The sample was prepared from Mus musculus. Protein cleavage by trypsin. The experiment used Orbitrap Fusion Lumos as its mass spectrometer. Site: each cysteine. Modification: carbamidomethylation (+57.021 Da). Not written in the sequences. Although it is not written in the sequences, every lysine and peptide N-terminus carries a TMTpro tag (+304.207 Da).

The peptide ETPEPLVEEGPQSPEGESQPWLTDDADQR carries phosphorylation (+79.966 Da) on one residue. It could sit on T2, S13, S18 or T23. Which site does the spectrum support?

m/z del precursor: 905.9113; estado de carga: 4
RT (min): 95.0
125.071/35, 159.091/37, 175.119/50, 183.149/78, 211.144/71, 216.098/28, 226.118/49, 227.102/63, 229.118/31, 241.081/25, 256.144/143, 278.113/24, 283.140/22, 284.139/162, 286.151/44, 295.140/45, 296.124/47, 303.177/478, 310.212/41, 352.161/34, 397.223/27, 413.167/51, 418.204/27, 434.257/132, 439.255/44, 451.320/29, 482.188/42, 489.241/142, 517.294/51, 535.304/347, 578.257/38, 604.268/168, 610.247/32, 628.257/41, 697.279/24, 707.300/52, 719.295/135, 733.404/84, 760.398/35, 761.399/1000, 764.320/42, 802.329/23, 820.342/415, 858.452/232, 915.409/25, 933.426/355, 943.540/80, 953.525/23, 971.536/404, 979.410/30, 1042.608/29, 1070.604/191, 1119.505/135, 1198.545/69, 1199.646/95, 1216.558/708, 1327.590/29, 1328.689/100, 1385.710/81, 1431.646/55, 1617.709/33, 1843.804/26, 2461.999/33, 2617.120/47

The modification is assigned to S13: ETPEPLVEEGPQS(+79.97)PEGESQPWLTDDADQR. Judged by y12+ at 1431.646, y14+ at 1617.709 and y16+ at 1843.804, the fit is to S13 and not to S18. Compatible with y7+ at 820.342, y8+ at 933.426 and y10+ at 1216.558: S13. Not compatible: T23. Looking at b2+ at 535.304, b4+ at 761.399 and b6+ at 971.536, the match is with S13, not with T2.

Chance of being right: 99%
Fragment matches: 159.091 immonium W; 175.119 y1+; 183.149 internal PL-CO; 211.144 internal PL; 216.098 internal SQ; 226.118 internal PQ; 227.102 internal PE; 229.118 internal VE; 256.144 internal PW-CO; 283.140 internal GPQ; 284.139 internal PW; 286.151 y2-NH3+; 303.177 y2+; 310.212 internal PLV; 397.223 internal PWL; 413.167 internal EEGP; 418.204 y3+; 434.257 b1+; 439.255 internal EPLV; 489.241 y4+; 517.294 b2-H2O+; 535.304 b2+; 604.268 y5+; 628.257 internal PEGESQ; 719.295 y6+; 733.404 a4+; 761.399 b4+; 802.329 y7-H2O+; 820.342 y7+; 858.452 b5+; 915.409 y8-H2O+; 933.426 y8+; 943.540 a6+; 953.525 b6-H2O+; 971.536 b6+; 1042.608 a7+; 1070.604 b7+; 1119.505 y9+; 1198.545 y10-H2O+; 1199.646 b8+; 1216.558 y10+; 1327.590 y11-NH3+; 1328.689 b9+; 1385.710 b10+; 1431.646 y12+; 1617.709 y14+; 1843.804 y16+